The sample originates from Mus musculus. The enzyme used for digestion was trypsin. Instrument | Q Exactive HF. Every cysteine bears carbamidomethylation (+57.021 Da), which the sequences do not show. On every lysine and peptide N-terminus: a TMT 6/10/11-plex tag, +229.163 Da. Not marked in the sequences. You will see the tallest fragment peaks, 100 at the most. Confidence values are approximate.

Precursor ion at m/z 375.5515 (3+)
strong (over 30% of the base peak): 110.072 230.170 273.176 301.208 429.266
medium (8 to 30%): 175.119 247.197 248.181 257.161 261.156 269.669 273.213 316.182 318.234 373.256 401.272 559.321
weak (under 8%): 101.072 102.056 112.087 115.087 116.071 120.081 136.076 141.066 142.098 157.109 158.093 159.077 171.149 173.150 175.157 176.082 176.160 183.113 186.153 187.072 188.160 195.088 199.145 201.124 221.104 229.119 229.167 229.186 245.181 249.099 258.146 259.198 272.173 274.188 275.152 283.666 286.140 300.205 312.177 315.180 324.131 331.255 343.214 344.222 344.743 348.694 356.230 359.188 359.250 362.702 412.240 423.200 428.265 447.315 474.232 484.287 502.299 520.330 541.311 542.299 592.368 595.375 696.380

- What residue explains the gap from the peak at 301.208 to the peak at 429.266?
  With a residue mass of 128.059, glutamine (Q) matches the gap of 128.058.

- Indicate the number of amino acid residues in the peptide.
  Peptide length = 8 residues.

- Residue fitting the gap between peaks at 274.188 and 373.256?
  Gap: 99.068 | Match: valine (V) | Residue mass: 99.068

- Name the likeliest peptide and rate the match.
  AQHGEVVR, probability 99%

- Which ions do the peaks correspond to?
  101.072 → Imm-Q
102.056 → Imm-E
110.072 → Imm-H
112.087 → Imm-R-NH3
157.109 → y1-H2O
158.093 → y1-NH3
159.077 → GE-CO internal
171.149 → VV-CO internal
175.119 → y1
187.072 → GE internal
195.088 → HG internal
199.145 → VV internal
201.124 → EV-CO internal
229.119 → EV internal
230.170 → cleaved tag
257.161 → y2-NH3
273.213 → a1
274.188 → y2
275.152 → b3-NH3++
283.666 → b3++
286.140 → GEV internal
301.208 → b1
312.177 → b4++
324.131 → HGE internal
348.694 → y6++
356.230 → y3-NH3
373.256 → y3
401.272 → a2
412.240 → b2-NH3
423.200 → HGEV internal
429.266 → b2
484.287 → y4-H2O
502.299 → y4
541.311 → y5-H2O
542.299 → y5-NH3
559.321 → y5
696.380 → y6

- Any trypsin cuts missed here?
  None were missed.

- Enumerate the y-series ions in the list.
  y1, y2, y3, y4, y5 and y6.

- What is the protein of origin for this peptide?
  Exportin-5 (Xpo5, Q924C1), residues 441 to 448.